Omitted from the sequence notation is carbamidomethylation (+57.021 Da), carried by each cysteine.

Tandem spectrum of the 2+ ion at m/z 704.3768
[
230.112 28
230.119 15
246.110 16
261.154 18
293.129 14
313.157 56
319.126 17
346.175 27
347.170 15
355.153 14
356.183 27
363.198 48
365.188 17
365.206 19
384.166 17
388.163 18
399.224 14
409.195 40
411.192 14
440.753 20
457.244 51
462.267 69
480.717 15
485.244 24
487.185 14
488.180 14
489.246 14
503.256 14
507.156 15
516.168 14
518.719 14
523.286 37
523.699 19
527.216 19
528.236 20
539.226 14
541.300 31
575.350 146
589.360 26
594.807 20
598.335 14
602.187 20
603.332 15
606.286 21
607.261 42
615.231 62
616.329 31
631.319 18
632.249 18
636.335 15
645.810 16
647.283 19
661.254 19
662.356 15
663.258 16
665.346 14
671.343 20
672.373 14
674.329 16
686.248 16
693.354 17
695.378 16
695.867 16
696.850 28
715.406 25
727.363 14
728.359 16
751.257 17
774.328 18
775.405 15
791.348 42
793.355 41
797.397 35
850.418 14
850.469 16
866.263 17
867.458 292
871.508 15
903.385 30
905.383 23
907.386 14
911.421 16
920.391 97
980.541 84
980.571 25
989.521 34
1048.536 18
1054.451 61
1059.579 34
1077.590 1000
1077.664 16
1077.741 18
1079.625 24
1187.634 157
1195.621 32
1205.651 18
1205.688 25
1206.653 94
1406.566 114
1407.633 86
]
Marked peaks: 230.112 (internal-TQ), 346.175 (y3-17), 363.198 (y3), 411.192 (b4-17), 462.267 (y4), 523.286 (b5-18), 541.300 (b5), 575.350 (y5), 603.332 (y10(2+)), 616.329 (internal-PLYEL), 695.378 (precursor-18(2+)), 695.867 (precursor-17(2+)), 715.406 (internal-PLYELV), 867.458 (y7), 980.541 (y8), 1059.579 (y9-18), 1077.590 (y9), 1187.634 (y10-18), 1205.651 (y10)
Likeliest peptide: TTQPLYELVTSR
Probability correct: 0.99
Modified residues: none; Calculated monoisotopic mass: 1406.7405 Da; Share of listed intensity explained: 50%; Backbone bonds with an ion: 7 of 11; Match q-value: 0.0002; Neutral mass: 1406.739 Da; Residues whose order the peaks leave open: Y6-E7, T10-R12

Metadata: The peptides result from digestion with trypsin. Instrument = timsTOF Pro.